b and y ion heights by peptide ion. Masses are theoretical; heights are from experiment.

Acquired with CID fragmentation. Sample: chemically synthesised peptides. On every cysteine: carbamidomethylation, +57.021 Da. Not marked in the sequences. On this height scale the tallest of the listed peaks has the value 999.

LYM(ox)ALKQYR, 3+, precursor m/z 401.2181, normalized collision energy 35
544.781;999 y8++ | 463.250;739 y7++ | 277.155;70 b2 | 389.732;50 y6++ | 466.241;50 y3
297.672;20 y4++ | 608.311;20 b5 | 495.227;10 b4

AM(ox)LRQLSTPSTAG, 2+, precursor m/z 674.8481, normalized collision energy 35
917.487;999 b8 | 432.209;729 y5 | 637.332;519 b12++ | 620.289;260 y7 | 601.814;200 b11++
816.440;180 b7 | 729.408;160 b6 | 533.257;140 y6 | 639.330;70 y12++ | 551.290;40 b10++
616.324;40 b5 | 1101.572;40 b10 | 488.265;30 b4 | 509.270;30 y10++ | 248.124;20 y3
459.247;20 b8++ | 507.774;20 b9++ | 861.431;20 y9 | 1017.532;20 y10 | 1130.616;20 y11

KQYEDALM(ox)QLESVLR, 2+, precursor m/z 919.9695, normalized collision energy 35
855.922;999 y14++ | 1175.645;683 y10 | 645.840;579 y11++ | 844.489;579 y7 | 848.415;473 b7
1582.778;473 y13 | 991.524;421 y8 | 474.303;368 y4 | 603.346;368 y5 | 1104.608;368 y9
1290.672;368 y11 | 1664.820;315 b14 | 664.294;210 b5 | 791.893;210 y13++ | 387.271;158 y3
710.361;158 y12++ | 716.430;158 y6 | 832.914;158 b14++ | 995.450;158 b8 | 1365.635;158 b11
1419.715;158 y12 | 288.203;105 y2 | 424.711;105 b7++ | 726.837;105 b12++ | 735.331;105 b6
776.372;105 b13++ | 1123.509;105 b9 | 1236.593;105 b10 | 496.266;53 y8++ | 549.267;53 b4
618.800;53 b10++ | 1452.667;53 b12

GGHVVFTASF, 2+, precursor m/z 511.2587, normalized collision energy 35
769.399;999 b8 | 856.431;859 b9 | 253.118;679 y2 | 428.719;669 b9++ | 770.408;370 y7
450.246;280 b5 | 166.086;270 y1 | 597.314;250 b6 | 454.237;240 y8++ | 572.271;230 y5
698.362;190 b7 | 425.203;170 y4 | 482.748;160 y9++ | 351.178;150 b4 | 324.155;90 y3
671.340;40 y6 | 299.161;10 b6++

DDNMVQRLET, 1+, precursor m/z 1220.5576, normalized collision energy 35
990.504;999 y8 | 1105.531;480 y9 | 1101.499;260 b9 | 859.373;60 b7 | 972.457;60 b8
876.461;20 y7 | 575.213;10 b5

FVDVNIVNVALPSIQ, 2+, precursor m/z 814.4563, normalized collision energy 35
1184.667;999 b11 | 444.245;869 y4 | 1000.546;430 b9 | 940.546;350 y9 | 557.329;330 y5
628.366;330 y6 | 1071.583;320 b10 | 841.478;290 y8 | 688.366;270 b6 | 787.435;230 b7
727.435;160 y7 | 1167.673;130 y11 | 901.478;120 b8 | 1481.836;90 b14 | 260.160;30 y2
1053.630;30 y10 | 461.239;20 b4 | 575.282;20 b5 | 1368.752;10 b13

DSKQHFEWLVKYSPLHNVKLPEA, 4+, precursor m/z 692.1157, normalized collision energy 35
770.441;999 y7 | 817.438;806 b20+++ | 824.910;709 b13++ | 929.978;677 b15++ | 632.024;644 y16+++
666.007;612 b16+++ | 656.398;516 y6 | 675.039;516 y17+++ | 812.434;483 y20+++ | 704.022;451 b17+++
316.150;419 y3 | 797.951;419 y14++ | 748.417;387 y13++ | 872.390;387 b7 | 779.743;354 b19+++
454.253;322 y8++ | 586.280;322 b9++ | 635.814;322 b10++ | 854.493;322 y15++ | 737.044;290 b18+++
873.436;258 b14++ | 892.803;258 b22+++ | 557.329;226 y5 | 724.061;226 y18+++ | 769.748;226 y19+++
855.132;226 y21+++ | 532.303;161 y14+++ | 559.322;161 y10++ | 596.279;161 b5 | 602.838;161 y11++
781.394;161 b12++ | 429.234;129 y4 | 569.998;129 y15+++ | 907.500;129 y8 | 947.533;129 y16++
1270.621;129 b10 | 456.582;97 y12+++ | 459.220;97 b4 | 499.280;97 y13+++ | 529.738;97 b8++
582.626;97 b14+++ | 620.321;97 b15+++ | 743.347;97 b6 | 849.788;97 b21+++ | 1085.588;97 y18++
298.643;64 b5++ | 521.265;64 b12+++ | 550.275;64 b13+++ | 684.370;64 y12++ | 699.862;64 b11++
884.143;64 y22+++ | 998.507;64 b16++ | 1058.469;64 b8 | 1171.553;64 b9 | 1012.054;32 y17++
1117.636;32 y10

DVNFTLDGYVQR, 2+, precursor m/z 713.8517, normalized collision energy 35
951.489;999 y8 | 737.358;918 y6 | 606.804;754 y10++ | 622.331;652 y5 | 850.442;591 y7
690.346;550 b6 | 402.246;347 y3 | 476.214;347 b4 | 805.373;347 b7 | 577.262;265 b5
1025.457;265 b9 | 1124.526;245 b10 | 1098.558;224 y9 | 565.309;204 y4 | 303.178;184 y2
329.146;184 b3 | 862.394;143 b8 | 1252.584;143 b11 | 656.338;82 y11++ | 549.783;61 y9++
1212.601;61 y10 | 215.103;41 b2 | 369.182;20 y6++

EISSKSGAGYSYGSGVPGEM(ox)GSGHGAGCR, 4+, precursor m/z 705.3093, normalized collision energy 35
644.761;999 y13++ | 794.833;320 y17++ | 766.322;240 y16++ | 430.177;140 y13+++ | 722.806;140 y15++
767.003;130 b24+++ | 694.296;120 y14++ | 859.368;120 y27+++ | 687.812;90 b14++ | 584.579;80 y18+++
876.365;60 y18++ | 919.881;60 y19++ | 786.010;50 b25+++ | 613.590;40 y19+++ | 689.346;30 b7
482.207;20 y15+++ | 534.254;20 b11++ | 596.235;20 y12++ | 615.786;20 b12++ | 632.325;20 b6
667.944;20 y20+++ | 980.468;20 b10 | 520.230;10 y5 | 530.225;10 y17+++ | 657.289;10 y6
758.648;10 y24+++ | 801.342;10 y8 | 830.357;10 y26+++

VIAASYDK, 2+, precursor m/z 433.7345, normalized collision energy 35
654.309;999 y6 | 213.160;290 b2 | 583.272;90 y5 | 284.197;50 b3 | 512.235;50 y4
425.203;40 y3 | 355.234;30 b4 | 384.200;20 y7++ | 767.393;20 y7 | 327.658;10 y6++

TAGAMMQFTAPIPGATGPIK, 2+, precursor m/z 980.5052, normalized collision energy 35
950.567;999 y10 | 740.430;899 y8 | 1220.580;420 b12 | 1021.604;320 y11 | 1122.652;300 y12
1010.443;230 b10 | 1269.720;230 y13 | 838.359;110 b8 | 939.406;100 b9 | 1528.819;100 y15
1397.779;90 y14 | 414.271;50 y4 | 691.290;50 b7 | 515.319;40 y5 | 586.356;40 y6
1445.692;40 b15 | 1546.739;40 b16 | 894.463;30 y18++ | 1813.898;30 b19 | 563.232;20 b6
643.377;20 y7 | 764.913;20 y15++ | 929.981;20 y19++ | 1107.496;20 b11 | 1603.761;20 b17
357.250;10 y3 | 432.191;10 b5 | 561.830;10 y12++ | 1317.633;10 b13 | 1659.860;10 y16